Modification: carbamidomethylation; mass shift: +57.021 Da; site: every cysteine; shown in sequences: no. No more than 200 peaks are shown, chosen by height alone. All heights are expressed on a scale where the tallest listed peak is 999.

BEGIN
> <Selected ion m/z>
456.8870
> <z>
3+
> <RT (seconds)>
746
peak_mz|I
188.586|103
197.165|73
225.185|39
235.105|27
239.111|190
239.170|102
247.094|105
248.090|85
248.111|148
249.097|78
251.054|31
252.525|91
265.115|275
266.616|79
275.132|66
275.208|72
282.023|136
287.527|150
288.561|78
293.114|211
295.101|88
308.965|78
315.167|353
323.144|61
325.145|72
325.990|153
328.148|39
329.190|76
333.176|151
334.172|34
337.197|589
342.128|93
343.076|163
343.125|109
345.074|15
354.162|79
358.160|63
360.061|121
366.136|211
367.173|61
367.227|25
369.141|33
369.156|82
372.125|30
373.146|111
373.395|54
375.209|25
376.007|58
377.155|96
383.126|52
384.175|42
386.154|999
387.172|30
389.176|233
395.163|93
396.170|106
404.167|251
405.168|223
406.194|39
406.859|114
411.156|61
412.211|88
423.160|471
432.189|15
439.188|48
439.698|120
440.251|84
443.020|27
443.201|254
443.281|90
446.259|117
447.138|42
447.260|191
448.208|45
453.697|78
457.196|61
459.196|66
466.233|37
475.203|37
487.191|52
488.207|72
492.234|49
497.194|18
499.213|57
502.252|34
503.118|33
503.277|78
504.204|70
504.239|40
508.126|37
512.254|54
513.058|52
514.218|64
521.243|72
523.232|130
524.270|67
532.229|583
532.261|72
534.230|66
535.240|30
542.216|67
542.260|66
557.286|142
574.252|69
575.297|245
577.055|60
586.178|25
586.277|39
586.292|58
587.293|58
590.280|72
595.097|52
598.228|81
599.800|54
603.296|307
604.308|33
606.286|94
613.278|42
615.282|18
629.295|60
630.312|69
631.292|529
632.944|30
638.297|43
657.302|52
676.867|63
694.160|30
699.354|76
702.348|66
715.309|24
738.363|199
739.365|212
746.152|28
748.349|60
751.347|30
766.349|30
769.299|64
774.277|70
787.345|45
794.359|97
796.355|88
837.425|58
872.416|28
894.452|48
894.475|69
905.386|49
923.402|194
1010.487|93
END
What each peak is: y3 333.176 | y4 446.259 | y5 575.297 | y6 738.363 | y7 837.425 | y8 894.452 | b3 404.167 | b4 475.203 | b5 532.229 | b5^2+ 266.616 | b6 631.292 | b7 794.359 | b8 923.402 | y3-18 315.167 | y5-18 557.286 | b2-18 249.097 | b3-18 386.154 | b5-18 514.218 | b6-18 613.278 | b8-18 905.386 | b10-18^2+ 574.252 | a2 239.111 | a6 603.296 | int. EHAG 395.163 | int. YEL 406.194 | int. YELE 535.240
Peptide call: HEHAGVYELEGK (near certain)
Chemical formula: C60H89N17O20 | Theoretical neutral mass: 1367.6470 Da | Precursor mass error: -5.7 ppm | Cleavages seen: 7 of 11 | Residues whose order the peaks leave open: H1-H3, E10-K12

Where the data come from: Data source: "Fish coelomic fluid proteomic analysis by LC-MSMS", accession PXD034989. enzyme=trypsin. The peptides were measured on timsTOF Pro.